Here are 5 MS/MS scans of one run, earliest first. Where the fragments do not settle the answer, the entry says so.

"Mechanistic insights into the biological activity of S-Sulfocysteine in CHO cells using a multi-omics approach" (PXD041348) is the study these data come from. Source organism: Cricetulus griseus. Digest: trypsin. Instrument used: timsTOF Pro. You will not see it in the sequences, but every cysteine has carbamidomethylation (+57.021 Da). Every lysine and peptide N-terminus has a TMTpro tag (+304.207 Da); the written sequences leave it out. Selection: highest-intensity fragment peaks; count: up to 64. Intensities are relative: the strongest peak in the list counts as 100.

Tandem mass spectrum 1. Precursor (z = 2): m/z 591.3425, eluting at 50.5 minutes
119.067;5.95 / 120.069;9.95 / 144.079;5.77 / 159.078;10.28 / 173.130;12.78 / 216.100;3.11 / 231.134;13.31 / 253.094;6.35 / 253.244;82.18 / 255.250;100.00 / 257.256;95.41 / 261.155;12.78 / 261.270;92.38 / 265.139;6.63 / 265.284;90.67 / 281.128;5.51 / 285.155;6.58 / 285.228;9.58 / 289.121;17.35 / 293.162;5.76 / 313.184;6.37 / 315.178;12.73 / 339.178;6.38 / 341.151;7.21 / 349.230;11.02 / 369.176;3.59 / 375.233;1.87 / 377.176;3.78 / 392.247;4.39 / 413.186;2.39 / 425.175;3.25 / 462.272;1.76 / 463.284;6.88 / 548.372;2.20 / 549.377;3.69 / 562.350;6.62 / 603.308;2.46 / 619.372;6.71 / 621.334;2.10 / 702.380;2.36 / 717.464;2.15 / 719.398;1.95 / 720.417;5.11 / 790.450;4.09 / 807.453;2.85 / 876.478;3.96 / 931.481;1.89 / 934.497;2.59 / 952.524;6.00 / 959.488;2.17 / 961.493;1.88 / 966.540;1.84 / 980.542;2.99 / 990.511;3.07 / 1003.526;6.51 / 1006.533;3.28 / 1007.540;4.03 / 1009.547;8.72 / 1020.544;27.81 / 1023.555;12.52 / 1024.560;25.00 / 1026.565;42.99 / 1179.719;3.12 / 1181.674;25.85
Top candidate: SAVGTSSLR
Conf.: good
Close rivals: none close
Monoisotopic mass: 1180.6736 Da; Intensity explained: 9%; Bonds covered: 6 of 8; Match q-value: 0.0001; Order not shown by the fragments: S7-R9
Fragment annotation:
119.067;5.95 ? / 120.069;9.95 ? / 144.079;5.77 ? / 159.078;10.28 ? / 173.130;12.78 ? / 216.100;3.11 ? / 231.134;13.31 ? / 253.094;6.35 ? / 253.244;82.18 ? / 255.250;100.00 ? / 257.256;95.41 ? / 261.155;12.78 ? / 261.270;92.38 ? / 265.139;6.63 ? / 265.284;90.67 ? / 281.128;5.51 ? / 285.155;6.58 ? / 285.228;9.58 ? / 289.121;17.35 ? / 293.162;5.76 ? / 313.184;6.37 ? / 315.178;12.73 ? / 339.178;6.38 ? / 341.151;7.21 ? / 349.230;11.02 ? / 369.176;3.59 ? / 375.233;1.87 y3 / 377.176;3.78 ? / 392.247;4.39 b1 / 413.186;2.39 ? / 425.175;3.25 ? / 462.272;1.76 y4 / 463.284;6.88 b2 / 548.372;2.20 ? / 549.377;3.69 ? / 562.350;6.62 b3 / 603.308;2.46 y6-NH3 / 619.372;6.71 b4 / 621.334;2.10 ? / 702.380;2.36 y7-NH3 / 717.464;2.15 ? / 719.398;1.95 y7 / 720.417;5.11 b5 / 790.450;4.09 y8 / 807.453;2.85 b6 / 876.478;3.96 b7-H2O / 931.481;1.89 ? / 934.497;2.59 ? / 952.524;6.00 ? / 959.488;2.17 ? / 961.493;1.88 ? / 966.540;1.84 ? / 980.542;2.99 ? / 990.511;3.07 ? / 1003.526;6.51 ? / 1006.533;3.28 ? / 1007.540;4.03 ? / 1009.547;8.72 ? / 1020.544;27.81 ? / 1023.555;12.52 ? / 1024.560;25.00 ? / 1026.565;42.99 ? / 1179.719;3.12 ? / 1181.674;25.85 prec

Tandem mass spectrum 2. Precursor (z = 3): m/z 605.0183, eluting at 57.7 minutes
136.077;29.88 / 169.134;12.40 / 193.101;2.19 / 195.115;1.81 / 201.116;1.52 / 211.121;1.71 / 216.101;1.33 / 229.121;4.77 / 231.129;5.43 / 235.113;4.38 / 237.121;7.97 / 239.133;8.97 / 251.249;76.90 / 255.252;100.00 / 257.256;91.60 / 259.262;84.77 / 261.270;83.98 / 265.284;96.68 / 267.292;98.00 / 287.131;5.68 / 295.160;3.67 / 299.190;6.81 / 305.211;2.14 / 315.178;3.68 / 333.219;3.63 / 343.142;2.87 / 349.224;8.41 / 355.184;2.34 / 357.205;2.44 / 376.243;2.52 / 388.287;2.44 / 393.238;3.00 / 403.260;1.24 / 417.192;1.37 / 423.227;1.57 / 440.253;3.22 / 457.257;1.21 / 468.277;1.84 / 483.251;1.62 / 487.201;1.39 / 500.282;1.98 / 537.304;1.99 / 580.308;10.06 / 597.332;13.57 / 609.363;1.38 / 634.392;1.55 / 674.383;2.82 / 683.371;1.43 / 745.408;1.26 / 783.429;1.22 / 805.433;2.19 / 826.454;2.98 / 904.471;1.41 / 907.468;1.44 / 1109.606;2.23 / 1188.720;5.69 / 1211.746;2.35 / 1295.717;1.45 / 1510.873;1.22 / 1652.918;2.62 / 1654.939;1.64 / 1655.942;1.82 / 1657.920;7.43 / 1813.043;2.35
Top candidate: YSQTKPPVER
Conf.: good
Close rivals: none close
Monoisotopic mass: 1812.0391 Da; Intensity explained: 8%; Bonds covered: 4 of 9; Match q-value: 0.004; Order not shown by the fragments: S2-Q3, T4-K5, P7-R10
Fragment annotation:
136.077;29.88 imm Y / 169.134;12.40 ? / 193.101;2.19 ? / 195.115;1.81 ? / 201.116;1.52 ? / 211.121;1.71 ? / 216.101;1.33 ? / 229.121;4.77 ? / 231.129;5.43 ? / 235.113;4.38 ? / 237.121;7.97 ? / 239.133;8.97 ? / 251.249;76.90 ? / 255.252;100.00 ? / 257.256;91.60 ? / 259.262;84.77 ? / 261.270;83.98 ? / 265.284;96.68 ? / 267.292;98.00 ? / 287.131;5.68 y2-NH3 / 295.160;3.67 ? / 299.190;6.81 ? / 305.211;2.14 ? / 315.178;3.68 ? / 333.219;3.63 ? / 343.142;2.87 ? / 349.224;8.41 ? / 355.184;2.34 ? / 357.205;2.44 ? / 376.243;2.52 ? / 388.287;2.44 ? / 393.238;3.00 ? / 403.260;1.24 ? / 417.192;1.37 ? / 423.227;1.57 ? / 440.253;3.22 ? / 457.257;1.21 ? / 468.277;1.84 b1 / 483.251;1.62 y4-NH3 / 487.201;1.39 ? / 500.282;1.98 y4 / 537.304;1.99 b2-H2O / 580.308;10.06 y5-NH3 / 597.332;13.57 y5 / 609.363;1.38 ? / 634.392;1.55 ? / 674.383;2.82 ? / 683.371;1.43 b3 / 745.408;1.26 ? / 783.429;1.22 ? / 805.433;2.19 ? / 826.454;2.98 ? / 904.471;1.41 ? / 907.468;1.44 ? / 1109.606;2.23 ? / 1188.720;5.69 ? / 1211.746;2.35 ? / 1295.717;1.45 ? / 1510.873;1.22 ? / 1652.918;2.62 ? / 1654.939;1.64 ? / 1655.942;1.82 ? / 1657.920;7.43 ? / 1813.043;2.35 prec

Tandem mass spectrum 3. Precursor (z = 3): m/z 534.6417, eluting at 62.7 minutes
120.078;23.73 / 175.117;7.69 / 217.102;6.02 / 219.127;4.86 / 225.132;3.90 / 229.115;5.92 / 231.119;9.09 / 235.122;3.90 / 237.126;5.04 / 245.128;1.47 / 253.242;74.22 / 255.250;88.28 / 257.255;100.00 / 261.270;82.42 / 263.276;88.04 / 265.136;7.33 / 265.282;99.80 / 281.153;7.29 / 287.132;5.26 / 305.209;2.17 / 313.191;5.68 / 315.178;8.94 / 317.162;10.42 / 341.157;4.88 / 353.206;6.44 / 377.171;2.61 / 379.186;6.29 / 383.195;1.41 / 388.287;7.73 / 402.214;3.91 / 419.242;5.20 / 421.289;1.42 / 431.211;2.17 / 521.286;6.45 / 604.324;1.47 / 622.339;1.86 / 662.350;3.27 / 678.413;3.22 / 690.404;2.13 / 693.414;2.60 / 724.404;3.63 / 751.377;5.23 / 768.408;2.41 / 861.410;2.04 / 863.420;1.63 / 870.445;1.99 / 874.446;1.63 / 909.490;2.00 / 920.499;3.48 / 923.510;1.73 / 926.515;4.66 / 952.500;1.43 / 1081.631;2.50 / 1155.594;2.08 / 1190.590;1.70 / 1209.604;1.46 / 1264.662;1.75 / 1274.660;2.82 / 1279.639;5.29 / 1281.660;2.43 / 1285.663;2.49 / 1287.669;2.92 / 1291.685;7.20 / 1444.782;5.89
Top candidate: TDTEKPFR
Conf.: good
Close rivals: none close
Monoisotopic mass: 1600.9070 Da; Intensity explained: 7%; Bonds covered: 5 of 7; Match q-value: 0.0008; Order not shown by the fragments: T1-D2, P6-F7
Fragment annotation:
120.078;23.73 imm F / 175.117;7.69 y1 / 217.102;6.02 ? / 219.127;4.86 ? / 225.132;3.90 ? / 229.115;5.92 ? / 231.119;9.09 ? / 235.122;3.90 ? / 237.126;5.04 ? / 245.128;1.47 ? / 253.242;74.22 ? / 255.250;88.28 ? / 257.255;100.00 ? / 261.270;82.42 ? / 263.276;88.04 ? / 265.136;7.33 ? / 265.282;99.80 ? / 281.153;7.29 ? / 287.132;5.26 ? / 305.209;2.17 ? / 313.191;5.68 ? / 315.178;8.94 ? / 317.162;10.42 ? / 341.157;4.88 ? / 353.206;6.44 ? / 377.171;2.61 ? / 379.186;6.29 ? / 383.195;1.41 ? / 388.287;7.73 ? / 402.214;3.91 y3-NH3 / 419.242;5.20 y3 / 421.289;1.42 ? / 431.211;2.17 ? / 521.286;6.45 b2 / 604.324;1.47 b3-H2O / 622.339;1.86 b3 / 662.350;3.27 ? / 678.413;3.22 ? / 690.404;2.13 ? / 693.414;2.60 ? / 724.404;3.63 ? / 751.377;5.23 b4 / 768.408;2.41 ? / 861.410;2.04 ? / 863.420;1.63 ? / 870.445;1.99 ? / 874.446;1.63 ? / 909.490;2.00 ? / 920.499;3.48 ? / 923.510;1.73 ? / 926.515;4.66 ? / 952.500;1.43 ? / 1081.631;2.50 y6 / 1155.594;2.08 ? / 1190.590;1.70 ? / 1209.604;1.46 ? / 1264.662;1.75 ? / 1274.660;2.82 ? / 1279.639;5.29 ? / 1281.660;2.43 ? / 1285.663;2.49 ? / 1287.669;2.92 ? / 1291.685;7.20 ? / 1444.782;5.89 ?

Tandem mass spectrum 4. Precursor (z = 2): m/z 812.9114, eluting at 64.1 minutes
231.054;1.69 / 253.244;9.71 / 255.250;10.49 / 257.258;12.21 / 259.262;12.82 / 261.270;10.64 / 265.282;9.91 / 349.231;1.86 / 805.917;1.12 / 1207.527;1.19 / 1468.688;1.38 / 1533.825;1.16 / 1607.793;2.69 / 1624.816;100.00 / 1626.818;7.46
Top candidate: LASNCVCQVNR
Conf.: tentative
Close rivals: none close
Fragment annotation:
231.054;1.69 ? / 253.244;9.71 ? / 255.250;10.49 ? / 257.258;12.21 ? / 259.262;12.82 ? / 261.270;10.64 ? / 265.282;9.91 ? / 349.231;1.86 ? / 805.917;1.12 ? / 1207.527;1.19 y10 / 1468.688;1.38 ? / 1533.825;1.16 ? / 1607.793;2.69 ? / 1624.816;100.00 prec / 1626.818;7.46 ?

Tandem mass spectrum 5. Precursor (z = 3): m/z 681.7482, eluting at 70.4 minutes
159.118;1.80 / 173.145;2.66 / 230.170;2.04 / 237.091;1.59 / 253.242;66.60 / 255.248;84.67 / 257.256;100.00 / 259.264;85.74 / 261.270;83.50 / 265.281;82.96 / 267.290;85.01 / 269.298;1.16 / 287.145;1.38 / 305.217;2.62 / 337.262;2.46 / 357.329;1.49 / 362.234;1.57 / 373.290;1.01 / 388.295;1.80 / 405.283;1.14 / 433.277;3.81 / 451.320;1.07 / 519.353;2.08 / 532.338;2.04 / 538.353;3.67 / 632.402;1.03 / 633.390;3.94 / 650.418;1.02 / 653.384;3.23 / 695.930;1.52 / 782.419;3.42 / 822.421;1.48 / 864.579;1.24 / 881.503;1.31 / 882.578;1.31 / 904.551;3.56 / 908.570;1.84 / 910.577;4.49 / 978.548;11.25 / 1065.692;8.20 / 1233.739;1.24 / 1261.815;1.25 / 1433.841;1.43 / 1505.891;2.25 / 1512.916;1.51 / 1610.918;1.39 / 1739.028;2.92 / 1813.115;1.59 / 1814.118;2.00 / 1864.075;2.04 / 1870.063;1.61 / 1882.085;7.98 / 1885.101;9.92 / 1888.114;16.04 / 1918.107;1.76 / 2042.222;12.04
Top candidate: GAVTKPVEDSK
Conf.: good
Close rivals: none close
Monoisotopic mass: 2042.2193 Da; Intensity explained: 7%; Bonds covered: 10 of 10; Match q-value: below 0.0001; Order not shown by the fragments: none
Fragment annotation:
159.118;1.80 ? / 173.145;2.66 ? / 230.170;2.04 ? / 237.091;1.59 ? / 253.242;66.60 ? / 255.248;84.67 ? / 257.256;100.00 ? / 259.264;85.74 ? / 261.270;83.50 ? / 265.281;82.96 ? / 267.290;85.01 ? / 269.298;1.16 ? / 287.145;1.38 ? / 305.217;2.62 whole tag / 337.262;2.46 ? / 357.329;1.49 ? / 362.234;1.57 b1 / 373.290;1.01 ? / 388.295;1.80 ? / 405.283;1.14 a2 / 433.277;3.81 b2 / 451.320;1.07 y1 / 519.353;2.08 ? / 532.338;2.04 b3 / 538.353;3.67 y2 / 632.402;1.03 ? / 633.390;3.94 b4 / 650.418;1.02 ? / 653.384;3.23 y3 / 695.930;1.52 b8(2+) / 782.419;3.42 y4 / 822.421;1.48 ? / 864.579;1.24 ? / 881.503;1.31 y5 / 882.578;1.31 ? / 904.551;3.56 ? / 908.570;1.84 ? / 910.577;4.49 ? / 978.548;11.25 y6 / 1065.692;8.20 b5 / 1233.739;1.24 ? / 1261.815;1.25 b7 / 1433.841;1.43 ? / 1505.891;2.25 b9 / 1512.916;1.51 ? / 1610.918;1.39 ? / 1739.028;2.92 ? / 1813.115;1.59 ? / 1814.118;2.00 ? / 1864.075;2.04 ? / 1870.063;1.61 ? / 1882.085;7.98 ? / 1885.101;9.92 ? / 1888.114;16.04 ? / 1918.107;1.76 ? / 2042.222;12.04 ?